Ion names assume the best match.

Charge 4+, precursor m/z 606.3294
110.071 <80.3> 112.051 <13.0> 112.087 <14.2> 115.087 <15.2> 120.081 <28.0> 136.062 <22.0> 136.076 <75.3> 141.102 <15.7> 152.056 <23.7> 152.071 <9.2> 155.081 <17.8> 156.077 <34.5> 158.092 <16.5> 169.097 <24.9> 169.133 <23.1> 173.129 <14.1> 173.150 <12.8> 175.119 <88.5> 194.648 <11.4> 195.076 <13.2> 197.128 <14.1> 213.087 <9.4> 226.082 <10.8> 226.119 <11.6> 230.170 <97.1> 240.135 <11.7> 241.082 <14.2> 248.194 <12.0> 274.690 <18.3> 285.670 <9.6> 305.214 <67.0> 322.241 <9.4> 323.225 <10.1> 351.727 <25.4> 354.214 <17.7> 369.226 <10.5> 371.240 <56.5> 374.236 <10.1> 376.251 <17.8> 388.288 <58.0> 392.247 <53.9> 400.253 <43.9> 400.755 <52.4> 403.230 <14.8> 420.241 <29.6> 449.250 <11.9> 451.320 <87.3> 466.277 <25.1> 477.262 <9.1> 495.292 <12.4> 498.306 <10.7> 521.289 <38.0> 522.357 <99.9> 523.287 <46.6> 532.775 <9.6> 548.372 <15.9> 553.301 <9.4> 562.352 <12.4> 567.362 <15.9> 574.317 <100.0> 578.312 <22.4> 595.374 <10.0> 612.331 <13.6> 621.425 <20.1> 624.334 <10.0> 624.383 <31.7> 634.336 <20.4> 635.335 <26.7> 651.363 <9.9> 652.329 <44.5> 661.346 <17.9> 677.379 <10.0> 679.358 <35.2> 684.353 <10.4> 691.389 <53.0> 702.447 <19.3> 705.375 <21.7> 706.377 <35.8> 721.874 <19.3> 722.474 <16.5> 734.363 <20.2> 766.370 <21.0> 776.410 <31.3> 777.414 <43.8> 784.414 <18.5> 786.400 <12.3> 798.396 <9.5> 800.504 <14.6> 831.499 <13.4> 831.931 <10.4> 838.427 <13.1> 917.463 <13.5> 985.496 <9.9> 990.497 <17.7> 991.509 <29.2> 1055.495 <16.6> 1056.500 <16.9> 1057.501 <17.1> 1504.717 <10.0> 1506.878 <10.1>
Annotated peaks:
305.214 whole tag
392.247 b1
451.320 y1
495.292 a2
522.357 y2
523.287 b2
621.425 y3
624.334 a3
652.329 b3
721.874 b7²⁺
722.474 y4
766.370 b4
786.400 b8²⁺
Best match: (+304.21)-SMENEDK(+304.21)EETVAK(+304.21) (near certain, 99%)
Formula: C84[13C]21H175N19[15N]6O36S
Calculated mass: 2421.2879 Da
Error: +0.2 ppm
Bonds covered: 10 of 12
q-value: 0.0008
Protein: Microtubule-actin cross-linking factor 1, isoforms 1/2/3/4/5 (MACF1, Q9UPN3)
Neutral mass: 2421.288 Da

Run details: The sample analysed here came from Homo sapiens. Proteolysis: trypsin. Run on Orbitrap Exploris 480, fragmented with HCD.